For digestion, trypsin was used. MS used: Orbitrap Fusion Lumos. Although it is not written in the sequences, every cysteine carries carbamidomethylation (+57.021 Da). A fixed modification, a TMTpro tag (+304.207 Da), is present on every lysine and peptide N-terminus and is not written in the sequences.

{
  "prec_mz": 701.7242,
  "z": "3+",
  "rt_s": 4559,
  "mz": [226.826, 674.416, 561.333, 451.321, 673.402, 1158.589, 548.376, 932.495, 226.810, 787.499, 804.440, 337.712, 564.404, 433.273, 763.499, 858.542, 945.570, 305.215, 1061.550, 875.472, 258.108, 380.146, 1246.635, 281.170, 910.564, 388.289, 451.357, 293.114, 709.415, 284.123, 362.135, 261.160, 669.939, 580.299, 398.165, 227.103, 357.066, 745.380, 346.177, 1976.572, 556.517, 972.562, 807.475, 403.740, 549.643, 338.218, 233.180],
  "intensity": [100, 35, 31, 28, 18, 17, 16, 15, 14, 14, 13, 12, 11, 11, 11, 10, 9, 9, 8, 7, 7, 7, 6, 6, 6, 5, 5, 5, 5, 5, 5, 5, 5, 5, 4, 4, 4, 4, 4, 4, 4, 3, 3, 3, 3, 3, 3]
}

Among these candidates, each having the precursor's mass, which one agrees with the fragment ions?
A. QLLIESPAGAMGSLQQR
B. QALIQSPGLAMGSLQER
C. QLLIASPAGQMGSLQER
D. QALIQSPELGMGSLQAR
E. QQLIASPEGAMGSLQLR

E fits best. Counting the matched b and y ions gives 1 for A, 5 for B, 1 for C, 6 for D and 12 for E.

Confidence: secure
Peaks accounted for: b3 at 674.416, b2 at 561.333, y6 at 673.402, y11 at 1158.589, y9 at 932.495, b4 at 787.499, y7 at 804.440, b1 at 433.273, b5 at 858.542, b6 at 945.570, tag ion at 305.215, y10 at 1061.550, y8 at 875.472, internal EGA at 258.108, internal PEG at 284.123